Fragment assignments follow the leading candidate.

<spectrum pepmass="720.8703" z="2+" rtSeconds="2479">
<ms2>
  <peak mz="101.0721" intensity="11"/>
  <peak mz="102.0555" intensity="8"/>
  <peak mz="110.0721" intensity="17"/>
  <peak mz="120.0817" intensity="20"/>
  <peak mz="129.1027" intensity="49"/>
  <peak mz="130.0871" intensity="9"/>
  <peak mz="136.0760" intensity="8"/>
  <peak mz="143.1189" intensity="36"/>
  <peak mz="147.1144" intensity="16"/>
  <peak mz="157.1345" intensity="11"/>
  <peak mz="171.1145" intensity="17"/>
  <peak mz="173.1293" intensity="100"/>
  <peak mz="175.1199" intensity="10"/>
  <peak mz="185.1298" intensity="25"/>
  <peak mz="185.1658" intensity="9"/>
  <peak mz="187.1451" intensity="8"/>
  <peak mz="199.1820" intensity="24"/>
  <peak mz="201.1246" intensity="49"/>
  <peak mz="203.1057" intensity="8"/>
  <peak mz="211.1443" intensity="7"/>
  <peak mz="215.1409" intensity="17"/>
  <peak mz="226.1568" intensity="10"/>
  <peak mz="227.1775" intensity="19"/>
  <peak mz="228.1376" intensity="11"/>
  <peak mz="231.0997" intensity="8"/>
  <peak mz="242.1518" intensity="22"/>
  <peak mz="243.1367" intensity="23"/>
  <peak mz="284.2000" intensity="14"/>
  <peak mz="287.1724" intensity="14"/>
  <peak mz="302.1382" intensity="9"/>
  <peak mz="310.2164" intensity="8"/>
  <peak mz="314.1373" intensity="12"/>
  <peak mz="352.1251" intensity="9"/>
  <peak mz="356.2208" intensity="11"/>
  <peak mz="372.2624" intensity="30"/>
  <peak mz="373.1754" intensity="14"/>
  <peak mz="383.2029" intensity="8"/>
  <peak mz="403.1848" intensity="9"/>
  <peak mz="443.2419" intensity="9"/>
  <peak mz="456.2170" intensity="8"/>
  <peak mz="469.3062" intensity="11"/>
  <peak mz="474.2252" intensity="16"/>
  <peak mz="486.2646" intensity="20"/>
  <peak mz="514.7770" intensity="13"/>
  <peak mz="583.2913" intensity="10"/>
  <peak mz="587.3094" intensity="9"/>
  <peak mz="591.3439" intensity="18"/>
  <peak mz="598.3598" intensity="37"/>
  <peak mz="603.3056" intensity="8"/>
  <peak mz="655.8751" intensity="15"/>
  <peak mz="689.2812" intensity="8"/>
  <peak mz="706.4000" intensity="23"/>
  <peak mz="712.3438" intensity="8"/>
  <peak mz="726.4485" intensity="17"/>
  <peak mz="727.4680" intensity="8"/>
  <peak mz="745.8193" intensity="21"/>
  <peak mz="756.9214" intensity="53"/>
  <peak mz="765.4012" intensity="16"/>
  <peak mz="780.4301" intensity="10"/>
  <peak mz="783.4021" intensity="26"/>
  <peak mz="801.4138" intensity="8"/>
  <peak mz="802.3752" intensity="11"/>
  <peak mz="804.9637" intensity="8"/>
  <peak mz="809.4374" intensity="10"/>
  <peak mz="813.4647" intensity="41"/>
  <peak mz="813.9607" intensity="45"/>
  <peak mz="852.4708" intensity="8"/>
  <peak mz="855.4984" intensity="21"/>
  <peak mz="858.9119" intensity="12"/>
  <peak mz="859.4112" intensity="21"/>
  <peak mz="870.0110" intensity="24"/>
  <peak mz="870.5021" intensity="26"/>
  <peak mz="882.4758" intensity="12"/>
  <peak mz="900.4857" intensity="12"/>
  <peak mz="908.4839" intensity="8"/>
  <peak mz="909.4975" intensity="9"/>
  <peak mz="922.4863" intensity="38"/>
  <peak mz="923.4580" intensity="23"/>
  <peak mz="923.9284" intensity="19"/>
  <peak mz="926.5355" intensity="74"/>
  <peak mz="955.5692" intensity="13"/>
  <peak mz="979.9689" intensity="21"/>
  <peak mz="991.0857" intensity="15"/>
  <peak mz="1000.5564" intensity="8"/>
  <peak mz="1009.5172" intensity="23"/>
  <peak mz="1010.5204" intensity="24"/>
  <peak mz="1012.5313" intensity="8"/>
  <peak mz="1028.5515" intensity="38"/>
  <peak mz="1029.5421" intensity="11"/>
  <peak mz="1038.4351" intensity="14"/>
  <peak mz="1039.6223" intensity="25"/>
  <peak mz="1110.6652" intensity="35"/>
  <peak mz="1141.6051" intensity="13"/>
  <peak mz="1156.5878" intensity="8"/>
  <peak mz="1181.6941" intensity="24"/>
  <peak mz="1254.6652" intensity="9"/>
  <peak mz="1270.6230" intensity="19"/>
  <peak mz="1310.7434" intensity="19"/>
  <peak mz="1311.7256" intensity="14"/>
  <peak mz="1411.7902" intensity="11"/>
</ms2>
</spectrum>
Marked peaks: y1 +K at 147.1144; y5 at 583.2913; y6 +E at 712.3438; y8 +PL at 922.4863; y9 +S at 1009.5172; y10 +F at 1156.5878; y12 +GG at 1270.6230; b2 +GI at 171.1145; b3 +G at 228.1376; y1-H2O at 129.1027; y1-NH3 at 130.0871; a2 at 143.1189; E immonium at 102.0555; F immonium at 120.0817; y9 iso1 at 1010.5204
Likeliest peptide: GIGGFSPLEGFMTK (0.90)
Mods: none
Monoisotopic mass: 1439.7119 Da
Mass error: +9.8 ppm
Intensity explained: 16%
Bond coverage: 8 of 13
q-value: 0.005
Source protein: sulfate adenylyltransferase (sat, A0A4P6HMC6)
Residues: 50-63
Measured neutral mass: 1439.726 Da
Termini: one end was not made by the enzyme
Order taken from the database: G1-I2, P7-L8, G10-T13

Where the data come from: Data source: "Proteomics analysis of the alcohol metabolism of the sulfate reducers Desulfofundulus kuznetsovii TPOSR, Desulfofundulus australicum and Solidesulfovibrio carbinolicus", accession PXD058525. Recorded for this sample: material: cells; genotype: wild type; treatment: electron donor: methanol; dose: 20 mM; medium: sulfate basal medium with cobalt and vitamin B12; time: mid-exponential phase. The digesting enzyme was trypsin. Fragmentation by HCD; spectra measured on Orbitrap Exploris 480.